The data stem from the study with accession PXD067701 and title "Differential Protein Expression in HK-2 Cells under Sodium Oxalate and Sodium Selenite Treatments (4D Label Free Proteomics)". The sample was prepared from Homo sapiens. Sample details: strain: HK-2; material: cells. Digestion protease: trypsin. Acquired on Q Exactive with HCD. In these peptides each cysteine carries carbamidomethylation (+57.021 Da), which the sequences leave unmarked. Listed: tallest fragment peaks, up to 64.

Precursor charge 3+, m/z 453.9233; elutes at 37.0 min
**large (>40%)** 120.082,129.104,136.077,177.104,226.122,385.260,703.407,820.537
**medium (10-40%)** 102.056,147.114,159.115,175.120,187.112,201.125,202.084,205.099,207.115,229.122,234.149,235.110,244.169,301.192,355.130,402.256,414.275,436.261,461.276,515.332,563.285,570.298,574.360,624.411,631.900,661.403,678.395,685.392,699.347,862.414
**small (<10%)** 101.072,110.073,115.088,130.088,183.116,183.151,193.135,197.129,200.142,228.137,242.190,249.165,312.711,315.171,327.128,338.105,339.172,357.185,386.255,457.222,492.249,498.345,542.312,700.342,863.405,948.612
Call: NREGLEYIPLR
Posterior probability: 0.99
Molecular formula: C60H98N18O18
Mass error: +12.8 ppm
Matched intensity: 21%
From protein: Delta(24)-sterol reductase (DHCR24, Q15392)
Observed mass: 1358.748 Da
Stretches of unproven order: N1-R2, E3-G4, P9-L10
Marked peaks: 175.120 (y1), 385.260 (y3), 193.135 (y3++), 498.345 (y4), 661.403 (y5), 136.077 (b2++), 457.222 (b4), 570.298 (b5), 699.347 (b6), 862.414 (b7), 542.312 (a5), 102.056 (E immonium)